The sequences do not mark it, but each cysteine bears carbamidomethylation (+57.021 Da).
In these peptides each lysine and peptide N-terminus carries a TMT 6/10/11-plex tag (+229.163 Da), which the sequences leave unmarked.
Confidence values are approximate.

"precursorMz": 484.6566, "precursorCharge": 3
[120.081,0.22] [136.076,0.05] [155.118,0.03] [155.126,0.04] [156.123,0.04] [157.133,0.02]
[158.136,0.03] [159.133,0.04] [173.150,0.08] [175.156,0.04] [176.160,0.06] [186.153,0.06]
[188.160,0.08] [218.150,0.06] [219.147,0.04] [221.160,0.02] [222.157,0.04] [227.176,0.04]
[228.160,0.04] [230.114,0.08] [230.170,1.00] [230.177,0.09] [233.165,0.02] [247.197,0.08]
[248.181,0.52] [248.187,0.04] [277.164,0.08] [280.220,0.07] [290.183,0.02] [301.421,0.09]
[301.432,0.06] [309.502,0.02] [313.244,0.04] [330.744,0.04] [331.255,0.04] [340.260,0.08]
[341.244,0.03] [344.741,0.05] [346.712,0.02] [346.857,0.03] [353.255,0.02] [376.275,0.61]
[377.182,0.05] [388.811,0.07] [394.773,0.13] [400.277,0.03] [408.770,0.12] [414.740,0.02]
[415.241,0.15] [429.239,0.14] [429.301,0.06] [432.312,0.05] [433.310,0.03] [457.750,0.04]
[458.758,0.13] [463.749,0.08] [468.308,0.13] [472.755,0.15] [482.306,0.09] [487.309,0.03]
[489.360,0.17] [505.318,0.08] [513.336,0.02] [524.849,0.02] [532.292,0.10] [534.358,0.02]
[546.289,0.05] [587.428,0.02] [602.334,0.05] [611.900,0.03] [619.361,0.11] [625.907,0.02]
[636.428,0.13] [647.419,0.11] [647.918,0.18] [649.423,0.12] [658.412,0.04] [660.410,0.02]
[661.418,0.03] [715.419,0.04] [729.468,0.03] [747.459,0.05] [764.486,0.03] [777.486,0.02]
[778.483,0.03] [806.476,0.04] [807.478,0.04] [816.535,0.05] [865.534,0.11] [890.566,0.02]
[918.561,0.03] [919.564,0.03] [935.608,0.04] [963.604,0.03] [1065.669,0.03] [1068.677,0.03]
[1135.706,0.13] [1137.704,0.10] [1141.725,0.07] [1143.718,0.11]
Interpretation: KAASFLK (85%); else something unlisted (15%)
Modifications: only the fixed ones | Calculated monoisotopic mass: 1450.9480 Da | Error: -0.0 ppm | Matched intensity: 32% | Bond coverage: 4 of 6 | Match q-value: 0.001 | Protein match: Serine/threonine-protein kinase RIO3 (Riok3, Q9DBU3) | Protein positions: 502-508 | Taxon: Mus musculus | Order taken from the database: A2-S4
Ion assignments: 120.081 immonium F, 230.170 tag ion, 376.275 y1, 408.770 b4 2+, 482.306 b5 2+, 489.360 y2, 587.428 b1, 636.428 y3, 816.535 b4, 865.534 y6, 935.608 a5, 963.604 b5

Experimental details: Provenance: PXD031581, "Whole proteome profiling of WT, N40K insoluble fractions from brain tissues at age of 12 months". The sample analysed here came from Mus musculus. Experimental condition: run type: fraction series; material: hippocampus; time: 12 months of age; extract: RIPA-insoluble fraction (8 M urea, 2% SDS); tmt mix: wild type and N40K transgenic; fraction: 36. Cleavage enzyme: trypsin. Instrument: Q Exactive HF (fragmentation by HCD).